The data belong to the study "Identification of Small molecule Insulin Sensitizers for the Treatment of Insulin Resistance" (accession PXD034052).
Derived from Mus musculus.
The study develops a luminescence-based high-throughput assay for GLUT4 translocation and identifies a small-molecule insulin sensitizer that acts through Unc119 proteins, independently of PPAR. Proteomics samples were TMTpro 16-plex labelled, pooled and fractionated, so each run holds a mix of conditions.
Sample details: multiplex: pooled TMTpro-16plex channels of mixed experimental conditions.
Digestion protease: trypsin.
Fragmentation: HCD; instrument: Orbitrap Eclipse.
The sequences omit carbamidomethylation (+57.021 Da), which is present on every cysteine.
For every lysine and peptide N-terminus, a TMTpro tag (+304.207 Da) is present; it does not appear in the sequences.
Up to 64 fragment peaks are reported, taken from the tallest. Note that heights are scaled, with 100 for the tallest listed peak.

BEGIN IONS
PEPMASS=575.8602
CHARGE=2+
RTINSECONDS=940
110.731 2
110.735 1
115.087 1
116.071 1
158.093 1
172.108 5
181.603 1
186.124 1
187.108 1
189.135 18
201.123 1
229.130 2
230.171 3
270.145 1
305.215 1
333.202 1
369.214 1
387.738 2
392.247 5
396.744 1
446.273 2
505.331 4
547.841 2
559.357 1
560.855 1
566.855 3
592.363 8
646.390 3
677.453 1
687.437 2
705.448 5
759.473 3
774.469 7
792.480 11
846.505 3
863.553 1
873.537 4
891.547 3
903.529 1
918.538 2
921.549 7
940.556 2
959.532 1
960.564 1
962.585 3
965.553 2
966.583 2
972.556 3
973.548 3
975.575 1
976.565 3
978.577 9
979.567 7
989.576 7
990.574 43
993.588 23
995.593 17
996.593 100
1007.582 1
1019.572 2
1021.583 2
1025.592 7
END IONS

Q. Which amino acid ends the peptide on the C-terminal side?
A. Arginine, written R.

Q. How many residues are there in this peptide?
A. The peptide has 8 residues.

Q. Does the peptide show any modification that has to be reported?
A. Yes, it bears methylation on R8.

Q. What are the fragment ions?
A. y1+ at 189.135 | b5+ at 792.480 | b3+ at 592.363 | b5-H2O+ at 774.469 | b4+ at 705.448 | y1-NH3+ at 172.108 | b1+ at 392.247 | b2+ at 505.331 | b6-H2O+ at 873.537 | y6+ at 646.390 | b6+ at 891.547 | y7+ at 759.473 | b7+ at 962.585 | parent-H2O++ at 566.855 | y4+ at 446.273 | b4-H2O+ at 687.437 | y5+ at 559.357 | tag ion at 305.215 | a6+ at 863.553 | a4+ at 677.453

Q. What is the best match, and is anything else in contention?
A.
  SISISVAR(+14.02), probability 0.90

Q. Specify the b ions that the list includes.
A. b1, b2, b3, b4, b5, b6 and b7.